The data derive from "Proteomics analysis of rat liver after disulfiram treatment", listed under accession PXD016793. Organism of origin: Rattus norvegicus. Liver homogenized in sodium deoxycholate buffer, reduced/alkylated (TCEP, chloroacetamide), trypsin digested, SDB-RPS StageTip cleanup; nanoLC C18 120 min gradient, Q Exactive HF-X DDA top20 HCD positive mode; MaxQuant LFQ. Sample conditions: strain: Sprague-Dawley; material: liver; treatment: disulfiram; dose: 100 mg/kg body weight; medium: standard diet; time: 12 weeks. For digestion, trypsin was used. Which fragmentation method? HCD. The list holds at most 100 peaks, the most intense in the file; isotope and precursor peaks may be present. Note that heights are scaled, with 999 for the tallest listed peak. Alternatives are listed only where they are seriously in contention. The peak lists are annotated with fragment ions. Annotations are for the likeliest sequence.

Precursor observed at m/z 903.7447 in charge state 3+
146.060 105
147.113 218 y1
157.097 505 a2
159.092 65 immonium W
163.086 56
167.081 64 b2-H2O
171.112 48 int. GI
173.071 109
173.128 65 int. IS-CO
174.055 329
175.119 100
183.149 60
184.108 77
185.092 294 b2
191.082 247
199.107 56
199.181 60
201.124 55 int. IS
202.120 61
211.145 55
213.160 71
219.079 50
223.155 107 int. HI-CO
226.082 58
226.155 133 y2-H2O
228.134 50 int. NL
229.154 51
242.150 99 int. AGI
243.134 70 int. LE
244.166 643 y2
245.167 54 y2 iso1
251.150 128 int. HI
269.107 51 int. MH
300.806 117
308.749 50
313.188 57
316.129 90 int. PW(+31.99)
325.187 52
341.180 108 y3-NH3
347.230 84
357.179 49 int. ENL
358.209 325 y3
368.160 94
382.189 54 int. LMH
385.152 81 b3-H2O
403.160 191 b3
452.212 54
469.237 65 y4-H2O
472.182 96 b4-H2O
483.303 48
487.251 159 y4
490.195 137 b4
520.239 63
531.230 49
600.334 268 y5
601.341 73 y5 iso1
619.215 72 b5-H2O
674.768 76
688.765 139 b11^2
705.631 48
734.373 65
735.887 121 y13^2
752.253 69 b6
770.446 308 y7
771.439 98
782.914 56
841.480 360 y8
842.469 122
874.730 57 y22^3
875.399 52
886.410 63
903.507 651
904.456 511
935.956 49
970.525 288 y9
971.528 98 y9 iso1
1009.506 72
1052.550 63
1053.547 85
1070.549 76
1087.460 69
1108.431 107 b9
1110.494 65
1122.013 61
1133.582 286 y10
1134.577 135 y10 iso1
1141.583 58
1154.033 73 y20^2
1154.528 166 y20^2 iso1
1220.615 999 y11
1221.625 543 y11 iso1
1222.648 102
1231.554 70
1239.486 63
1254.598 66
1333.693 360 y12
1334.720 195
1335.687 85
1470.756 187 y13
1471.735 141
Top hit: SPW(+31.99)SM(+15.99)DENLMHISYEAGILENPK
Reliability: 85%
Next best: none close
Mods: dioxidation on W3 and oxidation on M5
Calculated monoisotopic mass: 2708.2098 Da
Explained intensity: 62%
Backbone bonds with an ion: 18 of 22
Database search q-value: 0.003
Protein match: Argininosuccinate synthase (Ass1, P09034)
Protein positions: 177-199
Taxon: Rattus norvegicus
Order taken from the database: M5-D6, E7-L9, G17-I18